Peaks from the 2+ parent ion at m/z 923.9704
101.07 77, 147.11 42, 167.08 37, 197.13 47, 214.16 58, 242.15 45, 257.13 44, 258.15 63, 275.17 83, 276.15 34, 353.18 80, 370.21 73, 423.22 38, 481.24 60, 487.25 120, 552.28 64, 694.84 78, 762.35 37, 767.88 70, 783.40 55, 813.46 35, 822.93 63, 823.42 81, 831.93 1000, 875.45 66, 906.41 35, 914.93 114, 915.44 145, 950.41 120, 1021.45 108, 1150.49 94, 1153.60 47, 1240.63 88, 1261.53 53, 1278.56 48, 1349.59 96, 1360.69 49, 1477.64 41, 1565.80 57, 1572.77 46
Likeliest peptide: PSPPEVSGPADRGIPDQK
How sure: confident
Lower-ranked matches: n/a
PTMs: none
Molecular formula: C79H127N23O28
Precursor error: +2.2 ppm
Intensity explained: 57%
Backbone bonds with an ion: 9 of 17
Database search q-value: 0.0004
Precursor neutral mass: 1845.926 Da
Order not shown by the fragments: P4-V6, G8-D11, R12-I14, P15-D16
Fragment assignments:
- Imm-Q, 101.07
- y1, 147.11
- b2-H2O, 167.08
- y2-NH3, 258.15
- y2, 275.17
- int PPEV, 423.22
- y4, 487.25
- y15²⁺, 783.40
- y7, 813.46
- y16-H2O²⁺, 822.93
- y16-NH3²⁺, 823.42
- y16²⁺, 831.93
- y17²⁺, 875.45
- y11, 1153.60
- y12, 1240.63
- b14, 1360.69
- y15, 1565.80
- b16, 1572.77

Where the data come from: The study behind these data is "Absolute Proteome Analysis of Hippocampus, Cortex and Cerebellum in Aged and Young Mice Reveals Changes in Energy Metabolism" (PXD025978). In terms of species, the sample is from Mus musculus. Sample details: strain: C57BL/10J; extract: SDS lysate, MED FASP LysC and trypsin digest. Proteins were cut into peptides with trypsin. The instrument in this experiment was Q Exactive HF; ions were fragmented by HCD.